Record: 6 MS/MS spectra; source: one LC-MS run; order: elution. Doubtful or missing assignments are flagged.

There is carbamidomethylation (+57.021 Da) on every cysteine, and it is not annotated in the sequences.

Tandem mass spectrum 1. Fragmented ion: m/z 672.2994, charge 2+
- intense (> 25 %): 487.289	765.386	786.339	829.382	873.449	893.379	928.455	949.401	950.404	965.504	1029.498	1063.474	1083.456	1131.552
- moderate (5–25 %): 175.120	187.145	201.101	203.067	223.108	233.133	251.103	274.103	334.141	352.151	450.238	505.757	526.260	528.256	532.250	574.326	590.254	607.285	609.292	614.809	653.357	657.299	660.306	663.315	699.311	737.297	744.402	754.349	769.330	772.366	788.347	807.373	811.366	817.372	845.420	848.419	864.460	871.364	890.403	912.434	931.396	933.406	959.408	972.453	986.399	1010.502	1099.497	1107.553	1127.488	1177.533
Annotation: {"175.120": "y1", "223.108": "a2", "251.103": "b2", "334.141": "b3-H2O", "352.151": "b3", "526.260": "y4-CH4SO", "590.254": "y4", "737.297": "y5", "754.349": "b7", "772.366": "y6-CH4SO", "829.382": "y7-CH4SO", "893.379": "y7", "928.455": "y8-CH4SO", "1029.498": "y9-CH4SO"}
Best candidate: SYTVGVM(ox)MM(ox)HR
Probability correct: 50%
Not ruled out: SYTVGVM(ox)M(ox)MHR (confidence 35%)
The fragments leave the site open.

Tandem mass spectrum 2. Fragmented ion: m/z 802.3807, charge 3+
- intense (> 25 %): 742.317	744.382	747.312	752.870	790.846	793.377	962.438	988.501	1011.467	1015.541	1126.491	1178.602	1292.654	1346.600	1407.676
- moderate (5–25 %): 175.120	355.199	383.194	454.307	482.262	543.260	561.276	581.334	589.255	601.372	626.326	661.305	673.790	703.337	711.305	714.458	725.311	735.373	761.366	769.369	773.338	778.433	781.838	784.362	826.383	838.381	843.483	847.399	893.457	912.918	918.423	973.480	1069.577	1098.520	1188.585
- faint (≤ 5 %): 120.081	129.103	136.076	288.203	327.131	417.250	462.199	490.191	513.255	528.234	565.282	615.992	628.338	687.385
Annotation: {"136.076": "immonium Y", "175.120": "y1", "355.199": "a4", "383.194": "b4", "482.262": "b5", "543.260": "y5", "581.334": "b6", "673.790": "y13 2+", "742.317": "y14 2+", "769.369": "y7", "781.838": "y15-H2O 2+", "790.846": "y15 2+", "826.383": "y8", "838.381": "y16-H2O 2+", "847.399": "y16 2+", "912.918": "y17 2+", "962.438": "y18 2+", "1011.467": "y10", "1126.491": "y11"}
Best candidate: (pyro)-QTGIVVMLPHGYDGQGPEHSSGR
Probability correct: 99%
Likely interfering peptide: VPDNYGDEIAIELR [z=2] - y2 288.203, y3 417.250, y5 601.372, y6 714.458, y9 1015.541, y10 1178.602, y11 1292.654, y12 1407.676

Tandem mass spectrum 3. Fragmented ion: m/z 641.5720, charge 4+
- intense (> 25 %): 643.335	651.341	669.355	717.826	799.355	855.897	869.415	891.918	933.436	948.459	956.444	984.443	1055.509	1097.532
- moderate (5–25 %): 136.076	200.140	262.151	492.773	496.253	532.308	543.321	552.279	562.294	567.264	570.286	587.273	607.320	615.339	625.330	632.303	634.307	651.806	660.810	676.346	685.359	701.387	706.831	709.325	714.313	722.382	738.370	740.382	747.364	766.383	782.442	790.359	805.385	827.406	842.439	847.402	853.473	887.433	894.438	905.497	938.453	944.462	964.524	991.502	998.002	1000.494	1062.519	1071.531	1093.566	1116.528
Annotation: {"136.076": "immonium Y", "262.151": "y2", "552.279": "b6-H2O", "570.286": "b6", "587.273": "y10-NH3 2+", "632.303": "y16 3+", "651.341": "b7-H2O", "651.806": "y11-NH3 2+", "669.355": "b7", "676.346": "y6", "709.325": "y12-NH3 2+", "717.826": "y12 2+", "782.442": "b8", "790.359": "y13-H2O 2+", "799.355": "y13 2+", "853.473": "b9", "855.897": "y14 2+", "933.436": "y8", "944.462": "b17 2+", "1097.532": "y19 2+"}
Best candidate: TPNGSIVIALYDEEKEQDKGNSR
Probability correct: 90%

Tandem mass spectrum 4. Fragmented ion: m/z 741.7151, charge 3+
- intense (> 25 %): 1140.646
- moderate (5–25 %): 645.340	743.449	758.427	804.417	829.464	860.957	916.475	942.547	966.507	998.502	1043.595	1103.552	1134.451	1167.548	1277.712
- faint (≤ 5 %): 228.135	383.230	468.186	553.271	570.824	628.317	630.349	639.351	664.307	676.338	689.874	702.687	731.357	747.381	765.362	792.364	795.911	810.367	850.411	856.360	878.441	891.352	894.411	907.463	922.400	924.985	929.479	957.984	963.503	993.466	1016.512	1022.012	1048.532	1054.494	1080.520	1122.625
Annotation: {"228.135": "b2", "383.230": "internal PTIA", "468.186": "internal NDTH", "570.824": "y10 2+", "628.317": "y5-NH3", "630.349": "y11-H2O 2+", "639.351": "y11 2+", "645.340": "y5", "689.874": "y12 2+", "747.381": "y13 2+", "758.427": "y6", "795.911": "y14-NH3 2+", "804.417": "y14 2+", "829.464": "y7", "860.957": "y15 2+", "916.475": "y16-NH3 2+", "924.985": "y16 2+", "942.547": "y8", "966.507": "y17-CH4SO 2+", "998.502": "y17 2+", "1016.512": "b18-NH3 2+", "1043.595": "y9", "1122.625": "y10-H2O", "1140.646": "y10", "1277.712": "y11"}
Best candidate: VQM(ox)QLNDTHPTIAIPELMR
Probability correct: 99%

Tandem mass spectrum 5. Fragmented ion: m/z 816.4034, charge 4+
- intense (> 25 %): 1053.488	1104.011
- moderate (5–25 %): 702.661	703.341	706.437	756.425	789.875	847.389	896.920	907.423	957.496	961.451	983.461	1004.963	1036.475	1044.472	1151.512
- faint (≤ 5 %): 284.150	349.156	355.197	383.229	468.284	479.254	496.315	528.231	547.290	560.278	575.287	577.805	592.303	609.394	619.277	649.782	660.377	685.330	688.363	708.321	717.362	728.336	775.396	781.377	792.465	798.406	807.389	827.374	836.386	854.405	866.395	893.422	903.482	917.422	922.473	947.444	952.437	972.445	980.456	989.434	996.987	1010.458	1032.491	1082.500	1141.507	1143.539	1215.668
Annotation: {"383.229": "b4", "496.315": "b5", "528.231": "internal PSEVD", "609.394": "b6", "702.661": "y18 3+", "789.875": "y13 2+", "792.465": "b8-H2O", "847.389": "y14 2+", "896.920": "y15 2+", "907.423": "y7", "952.437": "y16-H2O 2+", "957.496": "b9", "961.451": "y16 2+", "1004.963": "y17 2+", "1036.475": "y8", "1044.472": "y18-H2O 2+", "1053.488": "y18 2+", "1104.011": "y19 2+", "1151.512": "y9"}
Best candidate: SPVVLLSNM(ox)VTPSEVDGELKDEVREECSK
Probability correct: 99%

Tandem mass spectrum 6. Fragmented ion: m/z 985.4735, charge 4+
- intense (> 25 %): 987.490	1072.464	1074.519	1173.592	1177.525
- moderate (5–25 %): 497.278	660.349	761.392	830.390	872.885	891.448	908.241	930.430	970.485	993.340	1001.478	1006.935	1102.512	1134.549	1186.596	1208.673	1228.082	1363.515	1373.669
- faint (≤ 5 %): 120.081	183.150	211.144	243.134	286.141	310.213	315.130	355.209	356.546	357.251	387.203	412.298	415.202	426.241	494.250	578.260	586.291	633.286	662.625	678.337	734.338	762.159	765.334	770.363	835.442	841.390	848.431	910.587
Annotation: {"120.081": "immonium F", "183.150": "internal PI-CO", "211.144": "internal PI", "243.134": "internal EL", "286.141": "b3", "310.213": "internal PIV", "355.209": "y3", "415.202": "b4-H2O", "426.241": "y4", "494.250": "y9 2+", "497.278": "y5", "578.260": "b5-H2O", "633.286": "internal PETYAA", "660.349": "y6", "678.337": "y13-H2O 2+", "761.392": "y7", "987.490": "y9", "1006.935": "b18 2+", "1072.464": "b19 2+", "1074.519": "y10", "1173.592": "y11", "1177.525": "b21 2+", "1373.669": "y13"}
Best candidate: EGVFYGQCSELCGALHGFMPIVIEAVSPETYAAHAK
Probability correct: 90%

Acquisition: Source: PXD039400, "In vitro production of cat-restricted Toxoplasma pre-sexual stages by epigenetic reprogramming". Species listed for the study: Homo sapiens and Toxoplasma gondii RH. Recorded for this sample: strain: RH AP2XII-1 mAID / AP2XI-2 mAID; material: infected human foreskin fibroblast cells; genotype: AP2XII-1 and AP2XI-2 conditional double knockdown (auxin-inducible degron); treatment: indole-3-acetic acid (AP2 depletion); time: 48 h; medium: DMEM with 10% fetal bovine serum. Digestion of the proteins employed trypsin. Instrument used: Q Exactive HF.